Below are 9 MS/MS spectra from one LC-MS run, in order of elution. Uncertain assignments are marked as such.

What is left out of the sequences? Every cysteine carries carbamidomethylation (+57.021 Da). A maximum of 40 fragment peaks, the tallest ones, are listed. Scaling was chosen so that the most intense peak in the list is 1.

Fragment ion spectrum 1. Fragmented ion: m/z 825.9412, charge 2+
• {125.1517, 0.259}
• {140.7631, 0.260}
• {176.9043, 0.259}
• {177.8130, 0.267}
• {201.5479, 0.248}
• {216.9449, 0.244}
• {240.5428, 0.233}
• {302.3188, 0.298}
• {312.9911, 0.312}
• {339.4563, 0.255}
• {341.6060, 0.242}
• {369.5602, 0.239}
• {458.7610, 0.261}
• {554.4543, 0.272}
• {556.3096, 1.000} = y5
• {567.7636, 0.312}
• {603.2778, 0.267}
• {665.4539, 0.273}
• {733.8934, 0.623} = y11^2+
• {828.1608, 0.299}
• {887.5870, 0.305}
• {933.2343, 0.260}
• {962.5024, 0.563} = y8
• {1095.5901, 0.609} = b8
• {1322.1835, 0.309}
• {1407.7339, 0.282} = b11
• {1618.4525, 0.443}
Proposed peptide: IAYLK(+100.02)YKDPQSPK [90%]
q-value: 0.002

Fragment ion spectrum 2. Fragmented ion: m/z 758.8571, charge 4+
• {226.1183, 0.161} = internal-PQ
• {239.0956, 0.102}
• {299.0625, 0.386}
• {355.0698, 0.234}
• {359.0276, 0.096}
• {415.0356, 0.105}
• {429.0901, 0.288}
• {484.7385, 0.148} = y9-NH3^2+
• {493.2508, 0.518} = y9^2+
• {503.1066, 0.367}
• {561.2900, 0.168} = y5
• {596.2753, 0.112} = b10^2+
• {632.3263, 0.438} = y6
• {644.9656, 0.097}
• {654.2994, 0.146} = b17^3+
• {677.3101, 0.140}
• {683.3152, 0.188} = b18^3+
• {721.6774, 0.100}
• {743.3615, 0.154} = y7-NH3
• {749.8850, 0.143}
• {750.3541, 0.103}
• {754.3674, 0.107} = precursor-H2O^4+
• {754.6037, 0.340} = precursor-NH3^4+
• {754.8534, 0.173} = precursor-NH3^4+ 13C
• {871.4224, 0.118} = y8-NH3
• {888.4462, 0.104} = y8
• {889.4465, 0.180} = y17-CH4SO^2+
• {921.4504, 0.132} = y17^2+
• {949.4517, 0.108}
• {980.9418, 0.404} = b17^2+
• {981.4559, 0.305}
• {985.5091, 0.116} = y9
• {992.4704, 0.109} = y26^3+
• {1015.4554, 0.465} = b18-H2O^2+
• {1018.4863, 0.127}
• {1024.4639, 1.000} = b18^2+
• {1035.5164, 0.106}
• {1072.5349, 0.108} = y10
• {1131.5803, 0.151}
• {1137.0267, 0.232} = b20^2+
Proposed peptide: GK(+100.02)GHFDTGYKSGVHM(+15.99)IESPQQAEDVAK [50%]; else GKGHFDTGYK(+100.02)SGVHM(+15.99)IESPQQAEDVAK [35%]
Positional isomers that this scan does not fully resolve.

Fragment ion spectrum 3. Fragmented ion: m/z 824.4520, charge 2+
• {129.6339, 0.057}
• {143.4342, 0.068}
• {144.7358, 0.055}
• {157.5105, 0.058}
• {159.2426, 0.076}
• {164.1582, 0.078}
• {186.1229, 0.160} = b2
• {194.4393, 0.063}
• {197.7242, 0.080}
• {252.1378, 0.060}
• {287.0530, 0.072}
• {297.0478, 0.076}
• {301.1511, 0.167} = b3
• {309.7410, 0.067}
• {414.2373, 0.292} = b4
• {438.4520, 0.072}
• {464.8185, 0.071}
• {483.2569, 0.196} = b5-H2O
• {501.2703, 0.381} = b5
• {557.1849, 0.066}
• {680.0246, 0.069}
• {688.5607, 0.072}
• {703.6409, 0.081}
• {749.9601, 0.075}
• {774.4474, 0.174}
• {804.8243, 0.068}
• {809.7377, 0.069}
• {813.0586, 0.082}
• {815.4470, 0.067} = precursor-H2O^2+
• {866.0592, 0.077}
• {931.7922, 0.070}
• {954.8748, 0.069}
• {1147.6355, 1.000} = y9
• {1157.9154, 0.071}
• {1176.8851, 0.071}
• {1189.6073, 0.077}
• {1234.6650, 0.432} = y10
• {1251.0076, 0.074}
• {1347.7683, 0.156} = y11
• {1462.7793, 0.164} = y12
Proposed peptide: GKDLSPAINYTK(+100.02)LK [45%]; else GKDLSPAINYTKLK(+100.02) [40%]
Positional isomers that this scan does not fully resolve.

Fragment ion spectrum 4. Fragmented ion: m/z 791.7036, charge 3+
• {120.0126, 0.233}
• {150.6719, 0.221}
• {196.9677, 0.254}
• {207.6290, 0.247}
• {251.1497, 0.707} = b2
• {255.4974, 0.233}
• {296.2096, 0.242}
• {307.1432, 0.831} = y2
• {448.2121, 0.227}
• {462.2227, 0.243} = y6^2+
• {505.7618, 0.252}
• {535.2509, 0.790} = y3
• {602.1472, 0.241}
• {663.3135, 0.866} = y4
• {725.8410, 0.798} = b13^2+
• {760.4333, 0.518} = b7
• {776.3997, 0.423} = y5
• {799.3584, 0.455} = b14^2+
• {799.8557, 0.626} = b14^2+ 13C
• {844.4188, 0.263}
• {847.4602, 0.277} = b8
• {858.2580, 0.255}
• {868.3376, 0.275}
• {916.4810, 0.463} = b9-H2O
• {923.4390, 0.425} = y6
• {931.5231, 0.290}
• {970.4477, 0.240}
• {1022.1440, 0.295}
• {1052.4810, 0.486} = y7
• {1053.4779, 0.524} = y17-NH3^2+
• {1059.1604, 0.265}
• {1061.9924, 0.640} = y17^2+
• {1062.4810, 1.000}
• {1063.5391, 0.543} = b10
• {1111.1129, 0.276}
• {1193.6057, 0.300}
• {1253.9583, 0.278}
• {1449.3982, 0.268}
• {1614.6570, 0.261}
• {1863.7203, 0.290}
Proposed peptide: IHPIGELSSEEEEM(+15.99)LQK(+100.02)CK [99%]
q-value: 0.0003

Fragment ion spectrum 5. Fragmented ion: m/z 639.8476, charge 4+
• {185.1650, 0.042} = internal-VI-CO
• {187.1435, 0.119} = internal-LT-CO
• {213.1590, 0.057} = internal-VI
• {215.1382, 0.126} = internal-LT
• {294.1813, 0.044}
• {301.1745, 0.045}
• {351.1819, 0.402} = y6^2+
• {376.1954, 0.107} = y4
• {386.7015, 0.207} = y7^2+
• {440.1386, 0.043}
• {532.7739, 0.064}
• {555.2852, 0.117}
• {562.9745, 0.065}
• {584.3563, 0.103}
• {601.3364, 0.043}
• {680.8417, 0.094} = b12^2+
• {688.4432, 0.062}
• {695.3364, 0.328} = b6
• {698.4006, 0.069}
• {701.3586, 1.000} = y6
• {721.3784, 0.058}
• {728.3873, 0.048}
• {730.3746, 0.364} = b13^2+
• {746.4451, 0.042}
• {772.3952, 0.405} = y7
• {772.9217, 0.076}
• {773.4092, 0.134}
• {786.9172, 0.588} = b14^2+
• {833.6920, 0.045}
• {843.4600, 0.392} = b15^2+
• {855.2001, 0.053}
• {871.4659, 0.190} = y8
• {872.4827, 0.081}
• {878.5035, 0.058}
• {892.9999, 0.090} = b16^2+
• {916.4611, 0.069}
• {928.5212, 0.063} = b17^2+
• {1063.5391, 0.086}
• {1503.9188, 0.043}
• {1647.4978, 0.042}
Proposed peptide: DLTHVEPPKDLDVILVAPK(+100.02)GSGR [90%]
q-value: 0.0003

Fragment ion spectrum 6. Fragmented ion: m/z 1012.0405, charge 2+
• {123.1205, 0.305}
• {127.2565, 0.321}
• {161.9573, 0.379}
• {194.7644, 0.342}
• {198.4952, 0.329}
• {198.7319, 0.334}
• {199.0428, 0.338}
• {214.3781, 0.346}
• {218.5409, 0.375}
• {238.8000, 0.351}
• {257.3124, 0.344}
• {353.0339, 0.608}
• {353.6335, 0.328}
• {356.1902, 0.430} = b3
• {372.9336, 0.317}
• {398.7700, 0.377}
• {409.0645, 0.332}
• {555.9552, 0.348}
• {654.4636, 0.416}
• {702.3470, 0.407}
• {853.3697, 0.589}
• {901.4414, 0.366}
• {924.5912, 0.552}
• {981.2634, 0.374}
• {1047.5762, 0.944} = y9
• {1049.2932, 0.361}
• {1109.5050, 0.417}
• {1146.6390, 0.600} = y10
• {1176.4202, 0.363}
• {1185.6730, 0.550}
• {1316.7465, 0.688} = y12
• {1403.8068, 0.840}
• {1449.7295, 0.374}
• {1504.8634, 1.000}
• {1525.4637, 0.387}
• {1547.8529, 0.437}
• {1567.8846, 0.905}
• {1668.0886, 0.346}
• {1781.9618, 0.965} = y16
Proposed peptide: IQNYTSGLVSKANLLSSK(+100.02) [80%]; else IQNYTSGLVSK(+100.02)ANLLSSK [10%]
Positional isomers that this scan does not fully resolve.

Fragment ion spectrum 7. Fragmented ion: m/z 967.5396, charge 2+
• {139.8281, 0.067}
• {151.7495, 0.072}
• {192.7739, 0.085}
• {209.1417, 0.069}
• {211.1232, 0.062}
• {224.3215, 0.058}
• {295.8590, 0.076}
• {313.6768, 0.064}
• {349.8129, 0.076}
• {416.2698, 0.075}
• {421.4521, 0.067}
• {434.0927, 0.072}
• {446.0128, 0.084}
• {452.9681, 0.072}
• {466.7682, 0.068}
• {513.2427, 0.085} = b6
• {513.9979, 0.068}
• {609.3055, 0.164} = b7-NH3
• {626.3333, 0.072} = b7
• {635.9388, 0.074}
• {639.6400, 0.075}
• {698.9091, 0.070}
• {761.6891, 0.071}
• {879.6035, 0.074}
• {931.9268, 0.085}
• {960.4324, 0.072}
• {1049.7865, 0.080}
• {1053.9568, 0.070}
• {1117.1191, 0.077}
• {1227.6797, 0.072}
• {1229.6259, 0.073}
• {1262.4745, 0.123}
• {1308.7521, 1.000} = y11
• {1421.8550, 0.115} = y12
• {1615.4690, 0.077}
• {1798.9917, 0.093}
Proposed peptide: AANQGALPPDLSLIVK(+100.02)AR [60%]

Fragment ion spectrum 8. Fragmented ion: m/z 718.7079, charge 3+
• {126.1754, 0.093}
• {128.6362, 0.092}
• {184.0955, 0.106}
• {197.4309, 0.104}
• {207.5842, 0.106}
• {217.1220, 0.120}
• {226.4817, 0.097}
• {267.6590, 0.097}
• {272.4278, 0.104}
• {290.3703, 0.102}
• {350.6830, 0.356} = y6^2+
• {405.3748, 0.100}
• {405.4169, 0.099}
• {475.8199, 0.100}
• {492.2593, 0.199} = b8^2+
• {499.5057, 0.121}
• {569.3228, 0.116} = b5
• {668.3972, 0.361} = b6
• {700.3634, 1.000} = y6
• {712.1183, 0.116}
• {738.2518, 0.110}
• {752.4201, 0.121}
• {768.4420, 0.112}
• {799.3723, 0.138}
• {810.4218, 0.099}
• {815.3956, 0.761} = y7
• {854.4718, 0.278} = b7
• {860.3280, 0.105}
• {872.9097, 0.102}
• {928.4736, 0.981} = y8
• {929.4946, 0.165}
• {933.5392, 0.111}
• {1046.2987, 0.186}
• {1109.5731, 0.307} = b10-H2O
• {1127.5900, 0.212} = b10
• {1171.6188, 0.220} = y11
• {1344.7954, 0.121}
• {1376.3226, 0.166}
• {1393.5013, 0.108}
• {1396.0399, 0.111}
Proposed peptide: GIK(+100.02)GLVWEGSVLDPEEGIR [90%]
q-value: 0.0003

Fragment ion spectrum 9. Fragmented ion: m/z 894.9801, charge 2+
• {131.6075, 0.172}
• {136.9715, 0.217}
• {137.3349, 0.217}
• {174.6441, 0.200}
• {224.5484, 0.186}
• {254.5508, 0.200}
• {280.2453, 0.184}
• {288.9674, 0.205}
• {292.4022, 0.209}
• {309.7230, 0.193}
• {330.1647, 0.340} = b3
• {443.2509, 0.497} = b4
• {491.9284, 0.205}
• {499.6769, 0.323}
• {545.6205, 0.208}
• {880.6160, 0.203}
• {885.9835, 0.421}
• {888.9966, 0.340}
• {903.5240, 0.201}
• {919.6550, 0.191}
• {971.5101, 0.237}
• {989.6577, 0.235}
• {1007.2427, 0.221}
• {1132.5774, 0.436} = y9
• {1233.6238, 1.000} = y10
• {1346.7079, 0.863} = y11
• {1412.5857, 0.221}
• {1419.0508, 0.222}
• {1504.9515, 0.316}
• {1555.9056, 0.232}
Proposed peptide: LTDILTEEVEK(+100.02)AISK [45%]; else LTDILTEEVEKAISK(+100.02) [45%]
Positional isomers that this scan does not fully resolve.

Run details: Species of origin: Saccharomyces cerevisiae. The study maps lysine succinylation of proteins in purified mitochondria of Saccharomyces cerevisiae. Mitoplasts from wild type and an LSC1 deletion strain (succinyl-CoA ligase subunit) were analysed in biological triplicates, with anti-succinyllysine enrichment and a protein background aliquot. Recorded for this sample: material: mitochondria (mitoplasts); genotype: wild type; extract: anti-succinyllysine enrichment. Proteolysis: trypsin. MS/MS on LTQ Orbitrap Elite, fragmentation by HCD.